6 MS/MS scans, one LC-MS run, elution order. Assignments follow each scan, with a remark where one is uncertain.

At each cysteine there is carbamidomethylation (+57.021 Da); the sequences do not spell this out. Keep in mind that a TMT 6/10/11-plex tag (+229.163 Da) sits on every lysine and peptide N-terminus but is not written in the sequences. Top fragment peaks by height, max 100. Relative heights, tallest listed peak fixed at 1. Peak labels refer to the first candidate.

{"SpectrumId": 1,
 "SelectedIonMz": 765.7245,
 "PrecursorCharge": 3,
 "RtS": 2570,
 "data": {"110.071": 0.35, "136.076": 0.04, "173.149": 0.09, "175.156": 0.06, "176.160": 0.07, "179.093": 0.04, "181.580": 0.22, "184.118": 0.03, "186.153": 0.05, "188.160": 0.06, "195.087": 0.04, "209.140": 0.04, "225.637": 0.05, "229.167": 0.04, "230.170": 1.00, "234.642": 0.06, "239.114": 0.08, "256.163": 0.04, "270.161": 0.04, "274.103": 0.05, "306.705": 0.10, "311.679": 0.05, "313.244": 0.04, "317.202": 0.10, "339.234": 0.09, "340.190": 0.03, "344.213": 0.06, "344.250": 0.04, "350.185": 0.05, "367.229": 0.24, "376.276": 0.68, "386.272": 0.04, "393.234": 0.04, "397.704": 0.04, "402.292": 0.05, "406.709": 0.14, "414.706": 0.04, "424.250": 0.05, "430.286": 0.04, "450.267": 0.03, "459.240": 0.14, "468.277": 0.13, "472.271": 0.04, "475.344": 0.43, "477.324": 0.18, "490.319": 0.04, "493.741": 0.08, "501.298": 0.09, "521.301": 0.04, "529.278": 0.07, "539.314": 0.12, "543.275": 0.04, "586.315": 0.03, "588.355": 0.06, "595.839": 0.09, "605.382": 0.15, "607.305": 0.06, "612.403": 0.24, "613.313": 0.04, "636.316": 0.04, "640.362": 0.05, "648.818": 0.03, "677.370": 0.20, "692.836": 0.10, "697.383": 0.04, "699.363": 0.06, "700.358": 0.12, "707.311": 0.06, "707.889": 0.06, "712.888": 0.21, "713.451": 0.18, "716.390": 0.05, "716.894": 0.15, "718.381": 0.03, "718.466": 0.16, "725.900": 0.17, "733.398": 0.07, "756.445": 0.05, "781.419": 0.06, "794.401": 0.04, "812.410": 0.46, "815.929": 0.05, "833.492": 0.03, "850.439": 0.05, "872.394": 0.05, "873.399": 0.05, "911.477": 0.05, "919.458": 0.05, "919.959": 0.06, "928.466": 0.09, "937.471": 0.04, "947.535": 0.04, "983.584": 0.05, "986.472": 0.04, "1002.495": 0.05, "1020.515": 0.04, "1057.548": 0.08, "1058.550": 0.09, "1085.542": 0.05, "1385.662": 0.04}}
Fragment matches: 376.276: y1 +K, 475.344: y2 +V, 612.403: y3 +H, 306.705: y3++, 713.451: y4 +T, 983.584: y7 +GNV, 386.272: b1 +R, 501.298: b2 +D, 613.313: b3-NH3, 699.363: b4-H3PO4, 350.185: b4-H3PO4++, 414.706: b5-H3PO4++, 986.472: b7-H3PO4, 493.741: b7-H3PO4++, 1085.542: b8-H3PO4, 543.275: b8-H3PO4++, 607.305: b9-H3PO4++, 692.836: b11-H3PO4++, 110.071: immonium H, 230.170: intact tag
Likeliest peptide: RDES(ph)ETGVQGNVTHVK via the M+1 peak, near certain, 99%
Intensity explained: 38%; Neutral mass: 2294.152 Da (M+1 peak)

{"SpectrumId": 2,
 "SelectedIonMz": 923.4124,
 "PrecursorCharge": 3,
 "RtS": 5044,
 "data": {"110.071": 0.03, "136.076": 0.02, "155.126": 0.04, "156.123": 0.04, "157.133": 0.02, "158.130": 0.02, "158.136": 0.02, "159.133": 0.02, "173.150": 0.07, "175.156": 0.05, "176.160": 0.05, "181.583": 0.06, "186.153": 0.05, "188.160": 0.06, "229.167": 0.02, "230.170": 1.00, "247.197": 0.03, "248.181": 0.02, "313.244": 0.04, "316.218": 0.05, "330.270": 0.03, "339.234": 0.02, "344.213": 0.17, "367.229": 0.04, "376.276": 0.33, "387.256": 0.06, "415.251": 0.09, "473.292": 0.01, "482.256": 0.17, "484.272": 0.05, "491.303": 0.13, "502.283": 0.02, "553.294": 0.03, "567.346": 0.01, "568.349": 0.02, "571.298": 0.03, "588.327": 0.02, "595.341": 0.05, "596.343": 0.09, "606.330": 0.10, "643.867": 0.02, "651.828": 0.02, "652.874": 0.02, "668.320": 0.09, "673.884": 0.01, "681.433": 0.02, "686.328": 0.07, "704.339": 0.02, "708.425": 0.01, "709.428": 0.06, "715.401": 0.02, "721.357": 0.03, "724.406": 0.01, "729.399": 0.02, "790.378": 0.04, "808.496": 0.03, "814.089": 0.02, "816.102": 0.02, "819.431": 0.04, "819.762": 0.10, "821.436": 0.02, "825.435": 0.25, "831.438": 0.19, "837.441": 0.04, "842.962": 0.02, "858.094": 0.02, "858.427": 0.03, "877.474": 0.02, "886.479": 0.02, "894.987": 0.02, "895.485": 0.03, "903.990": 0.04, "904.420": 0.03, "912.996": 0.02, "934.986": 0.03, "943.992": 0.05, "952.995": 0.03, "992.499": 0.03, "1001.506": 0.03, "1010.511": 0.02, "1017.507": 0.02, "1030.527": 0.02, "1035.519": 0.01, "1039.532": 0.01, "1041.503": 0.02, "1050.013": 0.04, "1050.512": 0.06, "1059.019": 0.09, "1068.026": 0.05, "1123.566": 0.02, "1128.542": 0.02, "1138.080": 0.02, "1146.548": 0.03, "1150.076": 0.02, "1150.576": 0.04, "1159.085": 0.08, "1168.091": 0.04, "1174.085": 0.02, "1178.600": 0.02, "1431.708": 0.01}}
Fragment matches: none
Likeliest peptide: no confident match
Neutral mass: 2767.215 Da

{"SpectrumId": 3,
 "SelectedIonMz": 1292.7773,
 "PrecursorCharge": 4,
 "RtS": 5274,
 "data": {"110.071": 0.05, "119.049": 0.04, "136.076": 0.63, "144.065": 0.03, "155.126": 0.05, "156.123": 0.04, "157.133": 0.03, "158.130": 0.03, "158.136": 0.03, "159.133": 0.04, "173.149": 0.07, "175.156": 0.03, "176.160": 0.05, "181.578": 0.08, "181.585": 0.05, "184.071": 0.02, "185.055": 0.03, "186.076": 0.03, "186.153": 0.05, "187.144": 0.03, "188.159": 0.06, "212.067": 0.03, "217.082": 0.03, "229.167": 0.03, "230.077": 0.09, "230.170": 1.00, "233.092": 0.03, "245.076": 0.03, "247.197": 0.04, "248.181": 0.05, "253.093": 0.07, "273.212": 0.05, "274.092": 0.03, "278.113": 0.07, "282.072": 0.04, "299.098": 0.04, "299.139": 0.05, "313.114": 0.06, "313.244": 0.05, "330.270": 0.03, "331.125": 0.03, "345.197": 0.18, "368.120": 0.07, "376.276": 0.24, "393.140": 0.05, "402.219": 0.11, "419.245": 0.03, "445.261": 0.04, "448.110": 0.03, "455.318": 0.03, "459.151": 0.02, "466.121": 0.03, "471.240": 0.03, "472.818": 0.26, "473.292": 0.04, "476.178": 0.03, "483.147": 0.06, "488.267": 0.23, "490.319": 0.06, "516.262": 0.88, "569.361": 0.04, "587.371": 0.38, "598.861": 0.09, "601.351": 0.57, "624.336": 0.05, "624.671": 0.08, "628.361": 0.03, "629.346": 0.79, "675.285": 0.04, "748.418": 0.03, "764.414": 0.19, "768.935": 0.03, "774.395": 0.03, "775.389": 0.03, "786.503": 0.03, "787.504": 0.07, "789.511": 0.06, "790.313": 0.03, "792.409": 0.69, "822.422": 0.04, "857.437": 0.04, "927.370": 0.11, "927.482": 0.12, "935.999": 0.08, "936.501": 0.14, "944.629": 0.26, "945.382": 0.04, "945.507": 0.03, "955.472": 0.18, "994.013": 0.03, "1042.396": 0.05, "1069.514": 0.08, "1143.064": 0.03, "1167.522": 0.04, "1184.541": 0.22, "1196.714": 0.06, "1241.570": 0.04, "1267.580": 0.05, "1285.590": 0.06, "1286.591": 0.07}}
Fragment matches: 376.276: y1 +K, 490.319: y2 +N, 587.371: y3 +P, 944.629: y4 +K, 472.818: y4++, 1196.714: y6 +HD, 598.861: y6++, 345.197: b1 +D, 402.219: b2 +G, 516.262: b3 +N, 629.346: b4 +I, 792.409: b5 +Y, 955.472: b6 +Y, 1069.514: b7 +N, 1184.541: b8 +D, 1285.590: b9 +T, 473.292: y2-NH3, 569.361: y3-H2O, 768.935: y9-H3PO4++, 935.999: y12-H3PO4++, 774.395: b5-H2O, 775.389: b5-NH3, 1167.522: b8-NH3, 1267.580: b9-H2O, 488.267: a3, 601.351: a4, 764.414: a5, 927.482: a6, 217.082: internal-DT, 230.077: internal-ND, 245.076: internal-ED, 253.093: internal-DH, 278.113: internal-YN, 313.114: internal-NDT-H2O, 331.125: internal-NDT, 368.120: internal-DHD, 393.140: internal-YND, 455.318: internal-KP, 110.071: immonium H, 136.076: immonium Y, 230.170: intact tag, 936.501: y12-H3PO4++ isotope, 1286.591: b9 isotope
Likeliest peptide: DGNIYYNDTINDS(ph)S(ph)NDDYGEDEADDGYNS(ph)RDHDKPNK, long shot, 35%; alternatively DGNIYYNDTINDS(ph)SNDDY(ph)GEDEADDGYNS(ph)RDHDKPNK, long shot, 20%; alternatively DGNIYYNDTINDSS(ph)NDDY(ph)GEDEADDGYNS(ph)RDHDKPNK, long shot, 15%
Too few site-determining ions to place the modification firmly.
Neutral mass: 5167.080 Da

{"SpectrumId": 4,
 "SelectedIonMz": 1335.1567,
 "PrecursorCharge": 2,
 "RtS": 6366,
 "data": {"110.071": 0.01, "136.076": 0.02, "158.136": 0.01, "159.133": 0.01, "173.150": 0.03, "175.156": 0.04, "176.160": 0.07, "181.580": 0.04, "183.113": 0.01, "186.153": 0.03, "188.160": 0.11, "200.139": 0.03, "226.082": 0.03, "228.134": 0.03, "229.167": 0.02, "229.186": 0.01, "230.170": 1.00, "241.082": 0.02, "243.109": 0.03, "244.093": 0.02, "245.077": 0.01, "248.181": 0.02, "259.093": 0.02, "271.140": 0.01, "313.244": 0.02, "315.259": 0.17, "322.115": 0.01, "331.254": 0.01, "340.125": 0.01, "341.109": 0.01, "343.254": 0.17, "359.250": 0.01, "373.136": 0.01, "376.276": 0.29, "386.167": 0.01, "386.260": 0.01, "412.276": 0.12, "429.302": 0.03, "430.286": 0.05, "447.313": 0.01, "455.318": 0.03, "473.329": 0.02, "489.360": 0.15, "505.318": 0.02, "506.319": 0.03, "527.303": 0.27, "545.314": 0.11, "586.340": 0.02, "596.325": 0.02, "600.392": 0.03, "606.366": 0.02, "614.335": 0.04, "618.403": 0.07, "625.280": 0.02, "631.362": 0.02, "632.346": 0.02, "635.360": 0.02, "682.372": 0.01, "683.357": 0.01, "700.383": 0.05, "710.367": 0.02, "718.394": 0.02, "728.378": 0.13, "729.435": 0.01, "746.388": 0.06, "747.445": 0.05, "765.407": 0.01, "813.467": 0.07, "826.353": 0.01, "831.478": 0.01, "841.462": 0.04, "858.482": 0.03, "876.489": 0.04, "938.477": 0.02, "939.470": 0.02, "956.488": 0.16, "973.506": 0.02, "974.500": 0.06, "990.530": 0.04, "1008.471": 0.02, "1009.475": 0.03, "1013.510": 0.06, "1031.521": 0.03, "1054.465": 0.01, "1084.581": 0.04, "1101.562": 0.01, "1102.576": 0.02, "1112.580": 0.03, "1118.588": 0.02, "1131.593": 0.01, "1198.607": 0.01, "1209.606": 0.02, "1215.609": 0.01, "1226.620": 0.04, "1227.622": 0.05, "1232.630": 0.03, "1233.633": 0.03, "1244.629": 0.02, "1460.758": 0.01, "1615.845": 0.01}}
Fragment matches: 376.276: y1 +K, 489.360: y2 +L, 618.403: y3 +E, 747.445: y4 +E, 876.489: y5 +E, 990.530: y6 +N, 1118.588: y7 +Q, 1232.630: y8 +N, 1615.845: y12, 343.254: b1 +L, 430.286: b2 +S, 545.314: b3 +D, 826.353: b5 +S(ph)N, 1054.465: b7 +ID, 359.250: y1-NH3, 600.392: y3-H2O, 729.435: y4-H2O, 858.482: y5-H2O, 973.506: y6-NH3, 1101.562: y7-NH3, 1215.609: y8-NH3, 412.276: b2-H2O, 527.303: b3-H2O, 614.335: b4-H3PO4, 728.378: b5-H3PO4, 841.462: b6-H3PO4, 956.488: b7-H3PO4, 1013.510: b8-H3PO4, 1112.580: b9-H3PO4, 1226.620: b10-H3PO4, 315.259: a1, 200.139: internal-NI-CO, 226.082: internal-NE-H2O, 228.134: internal-NI, 241.082: internal-EE-H2O, 243.109: internal-NQ, 244.093: internal-NE, 259.093: internal-EE, 271.140: internal-GVN, 373.136: internal-NEE, 386.167: internal-DGVN, 230.170: intact tag, 1227.622: b10-H3PO4 isotope, 1233.633: y8 isotope
Likeliest peptide: LSDS(ph)NIDGVNINQNEEELK, likely, 80%; alternatively LS(ph)DSNIDGVNINQNEEELK, long shot, 20%
Too few site-determining ions to place the modification firmly.
Neutral mass: 2668.299 Da

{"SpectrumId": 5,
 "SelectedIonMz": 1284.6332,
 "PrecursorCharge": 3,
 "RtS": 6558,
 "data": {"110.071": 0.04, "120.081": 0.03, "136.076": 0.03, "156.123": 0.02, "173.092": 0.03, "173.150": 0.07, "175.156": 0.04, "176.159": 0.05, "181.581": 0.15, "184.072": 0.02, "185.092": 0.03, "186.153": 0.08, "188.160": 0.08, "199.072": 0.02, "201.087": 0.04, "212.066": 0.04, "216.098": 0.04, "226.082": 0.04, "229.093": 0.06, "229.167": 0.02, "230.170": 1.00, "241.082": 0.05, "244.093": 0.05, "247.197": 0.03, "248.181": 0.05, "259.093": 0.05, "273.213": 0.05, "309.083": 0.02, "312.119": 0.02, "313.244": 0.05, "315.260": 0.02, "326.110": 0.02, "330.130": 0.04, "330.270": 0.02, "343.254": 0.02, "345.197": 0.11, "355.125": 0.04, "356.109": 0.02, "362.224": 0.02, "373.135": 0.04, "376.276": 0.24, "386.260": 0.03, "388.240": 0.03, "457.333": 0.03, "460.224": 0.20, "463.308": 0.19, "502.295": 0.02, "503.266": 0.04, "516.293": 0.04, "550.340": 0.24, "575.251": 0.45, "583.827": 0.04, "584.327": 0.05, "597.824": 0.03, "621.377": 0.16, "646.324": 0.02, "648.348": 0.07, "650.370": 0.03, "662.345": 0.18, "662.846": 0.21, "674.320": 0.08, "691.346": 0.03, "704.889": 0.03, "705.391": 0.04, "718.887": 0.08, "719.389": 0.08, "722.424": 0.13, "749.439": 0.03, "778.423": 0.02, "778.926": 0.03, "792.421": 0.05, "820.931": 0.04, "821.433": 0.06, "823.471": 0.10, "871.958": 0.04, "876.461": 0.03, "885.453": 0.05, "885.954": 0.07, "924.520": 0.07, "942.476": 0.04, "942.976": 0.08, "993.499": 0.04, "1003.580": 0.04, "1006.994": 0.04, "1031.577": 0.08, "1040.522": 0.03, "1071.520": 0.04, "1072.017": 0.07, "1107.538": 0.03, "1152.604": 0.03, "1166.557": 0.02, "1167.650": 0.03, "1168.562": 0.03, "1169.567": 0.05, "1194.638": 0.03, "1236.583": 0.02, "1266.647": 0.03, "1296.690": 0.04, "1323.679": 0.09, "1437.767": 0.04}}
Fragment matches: 376.276: y1 +K, 463.308: y2 +S, 550.340: y3 +S, 621.377: y4 +A, 722.424: y5 +T, 823.471: y6 +T, 924.520: y7 +T, 1152.604: y9 +NN, 1266.647: y10 +N, 345.197: b1 +D, 460.224: b2 +D, 575.251: b3 +D, 674.320: b4 +V, 1031.577: b5 +K, 516.293: b5++, 1194.638: b6 +Y, 597.824: b6++, 1323.679: b7 +E, 662.345: b7++, 718.887: b8++ +L, 792.421: b9++ +F, 820.931: b10++ +G, 885.453: b11++ +E, 942.476: b12++ +N, 1006.994: b13++ +E, 1071.520: b14++ +E, 705.391: y5-NH3, 646.324: a4, 1003.580: a5, 173.092: internal-TA, 201.087: internal-EA, 216.098: internal-NT, 226.082: internal-EN-H2O, 229.093: internal-NN, 241.082: internal-EE-H2O, 244.093: internal-EN, 259.093: internal-EE, 330.130: internal-DDV, 355.125: internal-ENE-H2O, 373.135: internal-ENE, 457.333: internal-VK, 650.370: internal-KYE, 749.439: internal-VKYE, 120.081: immonium F, 136.076: immonium Y, 230.170: intact tag, 662.846: b7++ isotope, 719.389: b8++ isotope, 821.433: b10++ isotope, 885.954: b11++ isotope, 942.976: b12++ isotope, 1072.017: b14++ isotope
Likeliest peptide: DDDVKYELFGENEEAEELNNNTTTASSK via the M+2 peak, near certain, 99%
Intensity explained: 74%; Neutral mass: 3850.878 Da (M+2 peak)

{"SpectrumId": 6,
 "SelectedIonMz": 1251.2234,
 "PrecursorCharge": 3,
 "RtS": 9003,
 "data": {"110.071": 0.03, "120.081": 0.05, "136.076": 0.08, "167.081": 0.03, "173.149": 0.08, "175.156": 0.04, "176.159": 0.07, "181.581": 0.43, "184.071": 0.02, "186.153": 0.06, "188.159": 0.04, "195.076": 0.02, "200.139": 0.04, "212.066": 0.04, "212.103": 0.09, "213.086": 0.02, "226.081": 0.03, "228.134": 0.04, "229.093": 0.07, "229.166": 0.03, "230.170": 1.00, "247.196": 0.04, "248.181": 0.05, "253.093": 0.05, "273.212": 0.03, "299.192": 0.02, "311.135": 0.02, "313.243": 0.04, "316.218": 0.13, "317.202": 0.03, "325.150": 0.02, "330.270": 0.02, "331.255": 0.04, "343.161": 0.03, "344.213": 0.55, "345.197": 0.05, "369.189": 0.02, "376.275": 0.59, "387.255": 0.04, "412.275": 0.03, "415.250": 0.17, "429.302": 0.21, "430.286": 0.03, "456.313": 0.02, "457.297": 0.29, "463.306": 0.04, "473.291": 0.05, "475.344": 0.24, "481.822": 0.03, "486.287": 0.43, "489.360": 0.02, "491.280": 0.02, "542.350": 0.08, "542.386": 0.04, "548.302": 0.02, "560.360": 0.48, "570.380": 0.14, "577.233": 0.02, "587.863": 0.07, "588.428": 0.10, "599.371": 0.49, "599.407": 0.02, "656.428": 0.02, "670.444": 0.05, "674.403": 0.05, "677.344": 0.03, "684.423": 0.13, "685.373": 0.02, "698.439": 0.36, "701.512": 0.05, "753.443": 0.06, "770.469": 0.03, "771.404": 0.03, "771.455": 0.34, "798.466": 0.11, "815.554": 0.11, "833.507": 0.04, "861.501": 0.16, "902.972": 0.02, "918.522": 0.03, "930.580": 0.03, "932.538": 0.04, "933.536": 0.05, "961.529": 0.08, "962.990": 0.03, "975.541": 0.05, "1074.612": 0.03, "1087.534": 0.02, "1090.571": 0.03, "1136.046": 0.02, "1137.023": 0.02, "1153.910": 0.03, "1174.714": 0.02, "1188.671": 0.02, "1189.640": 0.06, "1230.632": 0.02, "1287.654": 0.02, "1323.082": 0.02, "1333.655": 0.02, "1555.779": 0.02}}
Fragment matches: 376.275: y1 +K, 475.344: y2 +V, 588.428: y3 +I, 701.512: y4 +L, 815.554: y5 +N, 344.213: b1 +N, 457.297: b2 +I, 570.380: b3 +I, 684.423: b4 +N, 798.466: b5 +N, 961.529: b6 +Y, 1074.612: b7 +I, 1189.640: b8 +D, 316.218: a1, 429.302: a2, 542.386: a3, 656.428: a4, 770.469: a5, 933.536: a6, 343.161: internal-IDN, 369.189: internal-PRD, 136.076: immonium Y, 230.170: intact tag
Likeliest peptide: NIINNYIDNY(ph)S(ph)PRDSS(ph)NDEENNLIVK, long shot, 30%; alternatively NIINNYIDNYS(ph)PRDS(ph)S(ph)NDEENNLIVK, long shot, 25%; alternatively NIINNYIDNY(ph)S(ph)PRDS(ph)SNDEENNLIVK, long shot, 25%; alternatively NIINNYIDNY(ph)SPRDS(ph)S(ph)NDEENNLIVK, long shot, 10%
Too few site-determining ions to place the modification firmly.
Neutral mass: 3750.648 Da

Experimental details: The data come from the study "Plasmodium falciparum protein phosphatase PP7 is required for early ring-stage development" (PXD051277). The analysed material came from Plasmodium falciparum 3D7. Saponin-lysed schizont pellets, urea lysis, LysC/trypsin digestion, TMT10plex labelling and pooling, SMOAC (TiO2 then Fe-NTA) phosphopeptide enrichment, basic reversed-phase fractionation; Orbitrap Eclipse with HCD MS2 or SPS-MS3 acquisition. Sample details: strain: 3D7 DiCre PP7-HA:loxP; material: schizonts (saponin-lysed parasite pellet); medium: RPMI 1640 with Albumax II in human erythrocytes; extract: SMOAC phosphopeptide enrichment, basic reversed-phase fractionation; tmt channels: vehicle (DMSO) vs rapamycin-induced PP7 disruption, 5 each; fraction: fraction 4. enzyme=trypsin. Which instrument and fragmentation? Orbitrap Eclipse and HCD.